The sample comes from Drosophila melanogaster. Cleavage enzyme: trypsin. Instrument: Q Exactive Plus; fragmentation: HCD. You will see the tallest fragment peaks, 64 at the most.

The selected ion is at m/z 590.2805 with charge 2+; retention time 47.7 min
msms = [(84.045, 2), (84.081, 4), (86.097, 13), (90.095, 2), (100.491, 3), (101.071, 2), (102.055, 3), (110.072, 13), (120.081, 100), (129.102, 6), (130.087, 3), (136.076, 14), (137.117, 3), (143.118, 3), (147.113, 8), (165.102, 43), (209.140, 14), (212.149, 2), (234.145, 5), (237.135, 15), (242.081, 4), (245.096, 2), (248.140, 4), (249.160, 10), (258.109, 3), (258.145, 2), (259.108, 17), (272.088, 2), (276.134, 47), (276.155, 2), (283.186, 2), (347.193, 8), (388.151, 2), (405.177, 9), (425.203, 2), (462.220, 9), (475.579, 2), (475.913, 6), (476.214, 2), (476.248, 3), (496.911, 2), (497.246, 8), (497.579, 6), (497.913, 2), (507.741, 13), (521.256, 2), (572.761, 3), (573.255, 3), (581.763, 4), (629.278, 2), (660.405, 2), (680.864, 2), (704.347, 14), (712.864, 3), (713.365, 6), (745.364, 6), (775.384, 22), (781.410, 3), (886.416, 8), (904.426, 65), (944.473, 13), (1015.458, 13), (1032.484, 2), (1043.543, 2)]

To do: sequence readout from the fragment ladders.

With a charge of 2+, the precursor at m/z 590.2805 amounts to 1178.546 Da as a neutral molecule.

y-ion ladder, read starting at the C-terminus, from H2O plus a proton (19.018):
y1 147.113: +128.095 = K
y2 276.155: +129.042 = E
y3 347.193: +71.038 = A
y4 462.220: +115.027 = D
y6 704.347: +242.127 = a gap that fits E + L/I, or K + N (order open)
y7 775.384: +71.037 = A
y8 904.426: +129.042 = E
y9 1032.484: +128.058 = Q
MH+ exceeds the last y ion by 147.07, corresponding to F

b series from the N-terminal end, starting value H+ (1.007):
b2 276.134: +275.127 = a gap that fits F + Q, or K + M(+15.99) (order open)
b3 405.177: +129.043 = E
b4 476.214: +71.037 = A

That gives FQEA(242.127 Da)DAEK; these steps do not settle the rest.

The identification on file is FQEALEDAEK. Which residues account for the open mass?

Gap 242.127 -> LE (242.127)
The peptide's calculated mass is 1178.546 Da.

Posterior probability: 99%
Interpreted peaks: {"Imm-E-H2O": 84.045, "Imm-K-NH3": 84.081, "Imm-L/I": 86.097, "Imm-Q": 101.071, "Imm-E": 102.055, "Imm-F": 120.081, "y1-H2O": 129.102, "y1-NH3": 130.087, "y1": 147.113, "a2": 248.140, "int. QE": 258.109, "y2-H2O": 258.145, "b2-NH3": 259.108, "b2": 276.134, "y2": 276.155, "y3": 347.193, "b3-NH3": 388.151, "b3": 405.177, "y4": 462.220, "b4": 476.214, "y9-H2O++": 507.741, "y5-H2O": 573.255, "precursor-NH3++": 581.763, "y6": 704.347, "y7": 775.384, "y8-H2O": 886.416, "y8": 904.426, "y9-NH3": 1015.458, "y9": 1032.484}
Likely also present: HVYFITGESK, charge 2, m/z 590.80; its peaks: y2 234.145, b2 237.135, y5 521.256, y7 781.410, y8 944.473, y9 1043.543